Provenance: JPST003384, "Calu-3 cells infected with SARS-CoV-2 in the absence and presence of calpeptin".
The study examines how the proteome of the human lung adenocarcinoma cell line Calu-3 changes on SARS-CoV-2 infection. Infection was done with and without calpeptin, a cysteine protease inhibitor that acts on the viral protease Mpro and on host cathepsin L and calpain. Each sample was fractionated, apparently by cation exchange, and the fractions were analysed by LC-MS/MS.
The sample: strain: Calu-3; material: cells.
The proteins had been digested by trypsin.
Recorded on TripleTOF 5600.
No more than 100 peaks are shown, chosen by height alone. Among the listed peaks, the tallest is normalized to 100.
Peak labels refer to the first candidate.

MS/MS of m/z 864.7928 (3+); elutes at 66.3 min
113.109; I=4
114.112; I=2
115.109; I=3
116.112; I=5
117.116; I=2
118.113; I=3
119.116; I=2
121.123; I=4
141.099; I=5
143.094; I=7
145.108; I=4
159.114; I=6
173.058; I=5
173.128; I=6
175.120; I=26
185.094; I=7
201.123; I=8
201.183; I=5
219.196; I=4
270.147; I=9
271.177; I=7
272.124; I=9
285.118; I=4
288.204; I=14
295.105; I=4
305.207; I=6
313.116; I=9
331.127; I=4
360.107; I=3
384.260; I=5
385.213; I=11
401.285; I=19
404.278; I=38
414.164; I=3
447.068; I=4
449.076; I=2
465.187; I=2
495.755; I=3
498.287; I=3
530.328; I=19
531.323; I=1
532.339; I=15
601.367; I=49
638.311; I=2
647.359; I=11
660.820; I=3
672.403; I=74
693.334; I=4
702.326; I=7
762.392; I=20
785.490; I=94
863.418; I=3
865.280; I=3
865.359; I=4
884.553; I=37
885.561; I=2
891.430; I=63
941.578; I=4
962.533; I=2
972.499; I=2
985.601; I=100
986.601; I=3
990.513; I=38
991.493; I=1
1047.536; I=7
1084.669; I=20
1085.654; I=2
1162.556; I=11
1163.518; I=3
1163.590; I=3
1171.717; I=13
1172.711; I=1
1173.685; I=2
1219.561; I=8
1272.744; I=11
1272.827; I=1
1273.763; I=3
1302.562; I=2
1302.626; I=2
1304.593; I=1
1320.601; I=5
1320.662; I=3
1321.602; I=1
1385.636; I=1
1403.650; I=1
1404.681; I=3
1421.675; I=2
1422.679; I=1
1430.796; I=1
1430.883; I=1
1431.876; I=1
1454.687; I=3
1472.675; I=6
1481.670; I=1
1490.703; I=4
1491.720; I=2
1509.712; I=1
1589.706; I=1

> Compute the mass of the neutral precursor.
Taking the proton mass 1.00728 off the m/z and then multiplying by 3 gives 2591.357 Da.

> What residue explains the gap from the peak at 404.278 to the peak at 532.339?
The gap comes to 128.061. The residue that fits is glutamine (Q), residue mass 128.059.

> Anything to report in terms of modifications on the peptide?
Yes: an iTRAQ 8-plex tag on the N-terminus.

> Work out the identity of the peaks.
175.12 y1 +R | 288.20 y2 +L | 401.29 y3 +L | 530.33 y4 +E | 601.37 y5 +A | 672.40 y6 +A | 785.49 y7 +L | 884.55 y8 +V | 985.60 y9 +T | 1084.67 y10 +V | 1171.72 y11 +S | 1272.74 y12 +T | 1430.80 y14 +GT | 404.28 b1 +(itraq8)-V | 532.34 b2 +Q | 647.36 b3 +D | 762.39 b4 +D | 891.43 b5 +E | 990.51 b6 +V | 1047.54 b7 +G | 1162.56 b8 +D | 1219.56 b9 +G | 1320.60 b10 +T | 1421.68 b11 +T | 271.18 y2-NH3 | 384.26 y3-NH3 | 972.50 b6-H2O | 1302.63 b10-H2O | 1403.65 b11-H2O | 1490.70 b12-H2O | 173.13 int VT-CO | 201.12 int VT | 272.12 int VGD | 331.13 int GDGT | 113.11 reporter ion | 114.11 reporter ion | 115.11 reporter ion | 116.11 reporter ion | 117.12 reporter ion | 118.11 reporter ion | 119.12 reporter ion | 121.12 reporter ion | 885.56 y8 13C | 986.60 y9 13C | 1172.71 y11 13C | 1321.60 b10 13C | 1422.68 b11 13C

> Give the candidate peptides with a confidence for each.
(itraq8)-VQDDEVGDGTTSVTVLAAELLR
Posterior probability: 0.99
Lower-ranked matches: -

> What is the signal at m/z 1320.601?
Identity of m/z 1320.601: b10 - the first 10 residues (VQDDEVGDGT), charge 1+.